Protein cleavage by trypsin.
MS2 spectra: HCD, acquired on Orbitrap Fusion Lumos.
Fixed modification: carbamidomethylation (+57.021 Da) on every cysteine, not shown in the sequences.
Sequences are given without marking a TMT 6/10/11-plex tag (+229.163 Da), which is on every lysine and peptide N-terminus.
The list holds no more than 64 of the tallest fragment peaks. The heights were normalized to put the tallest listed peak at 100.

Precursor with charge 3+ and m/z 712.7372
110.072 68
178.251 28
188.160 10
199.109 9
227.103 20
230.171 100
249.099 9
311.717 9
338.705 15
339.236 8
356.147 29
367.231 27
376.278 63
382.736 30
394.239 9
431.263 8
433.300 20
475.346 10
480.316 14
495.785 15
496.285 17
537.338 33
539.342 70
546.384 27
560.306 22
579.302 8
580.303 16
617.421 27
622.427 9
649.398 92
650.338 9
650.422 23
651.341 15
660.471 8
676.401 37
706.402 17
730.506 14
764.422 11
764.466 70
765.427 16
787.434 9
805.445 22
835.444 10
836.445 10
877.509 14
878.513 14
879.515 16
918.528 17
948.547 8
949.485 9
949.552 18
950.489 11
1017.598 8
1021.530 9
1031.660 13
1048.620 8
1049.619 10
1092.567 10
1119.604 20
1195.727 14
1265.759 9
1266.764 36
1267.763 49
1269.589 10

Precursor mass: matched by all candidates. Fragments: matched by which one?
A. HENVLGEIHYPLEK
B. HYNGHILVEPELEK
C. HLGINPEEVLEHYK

Candidate C: HLGINPEEVLEHYK. Compare the matched b and y ions: 3 for A, 2 for B and 17 for C.

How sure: firm
Marked peaks: {"cleaved tag": 230.171, "b5": 764.466, "y2": 539.342, "Imm-H": 110.072, "y1": 376.278, "y3": 676.401, "b3": 537.338, "b5++": 382.736, "internal PEE": 356.147, "b1": 367.231, "b4": 650.422, "b8++": 560.306, "y4": 805.445, "b8": 1119.604, "internal PE": 227.103, "y5": 918.528, "b7++ M+1": 496.285, "b7++": 495.785, "y3++": 338.705, "b2": 480.316, "y4-H2O": 787.434, "internal PE-CO": 199.109, "a4": 622.427, "b6++": 431.263, "a1": 339.236, "y6": 1017.598}